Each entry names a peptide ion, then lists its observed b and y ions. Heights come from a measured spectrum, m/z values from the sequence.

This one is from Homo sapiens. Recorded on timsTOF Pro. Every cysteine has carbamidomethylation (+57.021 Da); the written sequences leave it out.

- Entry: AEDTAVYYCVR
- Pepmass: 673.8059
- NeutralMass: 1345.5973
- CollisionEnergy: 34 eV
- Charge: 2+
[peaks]
316.114, 4% b_3
417.162, 15% b_4
434.218, 6% y_3
488.199, 24% b_5
587.267, 10% b_6
597.281, 28% y_4
750.330, 6% b_7
760.345, 100% y_5
859.413, 31% y_6
930.450, 6% y_7
1031.498, 10% y_8
1146.525, 16% y_9
1275.567, 11% y_10

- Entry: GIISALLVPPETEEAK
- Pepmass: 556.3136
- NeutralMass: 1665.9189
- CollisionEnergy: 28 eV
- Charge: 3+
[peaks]
402.193, 68% y_7++
442.266, 24% b_5
450.719, 69% y_8++
500.253, 63% y_9++
555.350, 52% b_6
577.283, 33% y_5
668.434, 100% b_7
706.325, 19% y_6
803.378, 47% y_7
900.431, 63% y_8
999.499, 48% y_9

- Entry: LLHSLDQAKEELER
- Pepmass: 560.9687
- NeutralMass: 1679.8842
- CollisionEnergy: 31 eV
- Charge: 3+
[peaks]
364.234, 55% b_3
417.246, 64% y_3
501.764, 100% y_8++
546.288, 33% y_4
559.278, 62% y_9++
564.350, 6% b_5
568.309, 90% b_10++
615.820, 92% y_10++
632.830, 62% b_11++
659.336, 66% y_11++
675.331, 57% y_5
679.377, 75% b_6
727.865, 63% y_12++
784.407, 45% y_13++
803.426, 60% y_6
874.463, 35% y_7
878.473, 27% b_8
1002.521, 46% y_8
1117.548, 34% y_9
1230.632, 30% y_10
1317.664, 33% y_11

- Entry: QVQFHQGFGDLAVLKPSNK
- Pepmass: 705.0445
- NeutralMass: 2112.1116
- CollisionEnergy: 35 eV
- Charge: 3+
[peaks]
348.188, 66% y_3
445.241, 88% y_4
515.249, 72% b_9++
572.762, 58% b_10++
573.336, 98% y_5
629.304, 69% b_11++
640.320, 19% b_5
673.377, 73% y_13++
686.420, 57% y_6
714.357, 69% b_13++
768.379, 35% b_6
785.488, 100% y_7
805.936, 86% y_15++
856.525, 77% y_8
943.500, 46% y_17++
969.609, 27% y_9
1141.658, 13% y_11
1144.517, 6% b_10
1427.707, 31% b_13

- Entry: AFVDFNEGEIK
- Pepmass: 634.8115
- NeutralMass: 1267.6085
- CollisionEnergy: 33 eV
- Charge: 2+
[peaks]
389.239, 25% y_3
433.208, 21% b_4
446.261, 40% y_4
575.304, 58% y_5
580.277, 87% b_5
689.346, 31% y_6
836.415, 22% y_7
951.442, 100% y_8
1050.510, 55% y_9

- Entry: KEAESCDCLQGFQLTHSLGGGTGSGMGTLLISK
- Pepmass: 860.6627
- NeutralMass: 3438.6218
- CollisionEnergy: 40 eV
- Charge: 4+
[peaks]
234.145, 35% y_2
337.726, 34% y_6++
347.229, 23% y_3
431.757, 24% y_8++
458.225, 28% b_4
460.313, 18% y_4
503.784, 23% y_10++
545.257, 33% b_5
573.397, 40% y_5
582.818, 15% y_12++
611.247, 28% b_10++
639.758, 18% b_11++
674.445, 54% y_6
705.287, 18% b_6
731.466, 100% y_7
820.314, 33% b_7
836.938, 29% y_18++
862.507, 13% y_8
884.387, 23% b_15++
887.462, 15% y_19++
919.528, 15% y_9
944.004, 16% y_20++
952.917, 14% b_16++
980.345, 16% b_8
996.433, 15% b_17++
1006.560, 19% y_10
1008.033, 19% y_21++
1052.975, 82% b_18++
1063.582, 56% y_11
1081.486, 16% b_19++
1093.429, 19% b_9
1109.996, 16% b_20++
1110.078, 14% y_23++
1138.507, 24% b_21++
1164.629, 33% y_12
1174.107, 18% y_24++
1189.031, 14% b_22++
1217.542, 23% b_23++
1221.487, 25% b_10
1278.509, 22% b_11
1278.672, 19% y_14
1289.568, 16% b_25++
1335.694, 8% y_15
1355.089, 21% b_26++
1425.577, 8% b_12
1553.636, 26% b_13

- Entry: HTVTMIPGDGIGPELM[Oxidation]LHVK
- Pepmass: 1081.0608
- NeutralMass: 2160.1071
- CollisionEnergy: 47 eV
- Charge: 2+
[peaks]
338.182, 74% b_3
570.270, 64% b_5
683.354, 63% b_6
952.456, 50% b_9
1478.767, 100% y_14